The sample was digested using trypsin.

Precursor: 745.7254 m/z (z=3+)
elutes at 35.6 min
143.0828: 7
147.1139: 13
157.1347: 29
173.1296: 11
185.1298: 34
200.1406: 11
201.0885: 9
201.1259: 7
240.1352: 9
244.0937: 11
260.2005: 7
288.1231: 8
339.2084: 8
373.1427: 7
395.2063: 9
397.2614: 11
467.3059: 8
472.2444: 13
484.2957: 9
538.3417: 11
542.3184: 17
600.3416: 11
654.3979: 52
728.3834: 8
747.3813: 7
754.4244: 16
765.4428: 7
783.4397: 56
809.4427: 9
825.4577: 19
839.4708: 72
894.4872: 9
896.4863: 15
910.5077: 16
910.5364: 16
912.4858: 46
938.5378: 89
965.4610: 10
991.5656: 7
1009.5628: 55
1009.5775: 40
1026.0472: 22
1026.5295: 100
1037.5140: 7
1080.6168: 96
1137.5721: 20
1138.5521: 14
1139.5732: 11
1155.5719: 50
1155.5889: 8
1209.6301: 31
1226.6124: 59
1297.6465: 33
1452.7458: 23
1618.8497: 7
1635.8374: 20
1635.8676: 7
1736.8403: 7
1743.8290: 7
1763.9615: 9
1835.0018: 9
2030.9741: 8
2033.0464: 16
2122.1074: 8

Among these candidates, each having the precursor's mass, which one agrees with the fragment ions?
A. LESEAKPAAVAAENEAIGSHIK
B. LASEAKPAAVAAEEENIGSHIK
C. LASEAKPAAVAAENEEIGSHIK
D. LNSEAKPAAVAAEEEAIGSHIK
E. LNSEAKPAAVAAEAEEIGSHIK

Which one? C, LASEAKPAAVAAENEEIGSHIK. Matched b and y ions by option: 6 for A, 21 for B, 23 for C, 7 for D and 10 for E.

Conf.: 0.99
Labelled peaks:
m/z 143.0828: int. AA
m/z 147.1139: y1
m/z 157.1347: a2
m/z 185.1298: b2
m/z 200.1406: int. AK
m/z 201.0885: int. EA
m/z 240.1352: int. PAA
m/z 244.0937: int. EN
m/z 260.2005: y2
m/z 288.1231: int. ASE
m/z 339.2084: int. PAAV
m/z 395.2063: int. IGSH
m/z 397.2614: y3
m/z 472.2444: b5
m/z 484.2957: y4
m/z 600.3416: b6
m/z 654.3979: y6
m/z 765.4428: y7-H2O
m/z 783.4397: y7
m/z 839.4708: b9
m/z 894.4872: y8-H2O
m/z 912.4858: y8
m/z 938.5378: b10
m/z 991.5656: b11-H2O
m/z 1009.5628: b11
m/z 1026.0472: y20^2
m/z 1026.5295: y9
m/z 1080.6168: b12
m/z 1137.5721: y10-H2O
m/z 1138.5521: y10-NH3
m/z 1155.5719: y10
m/z 1226.6124: y11
m/z 1297.6465: y12
m/z 1452.7458: b15
m/z 1635.8374: y16
m/z 1763.9615: y17
m/z 1835.0018: y18
m/z 2033.0464: y20-H2O
m/z 2122.1074: y21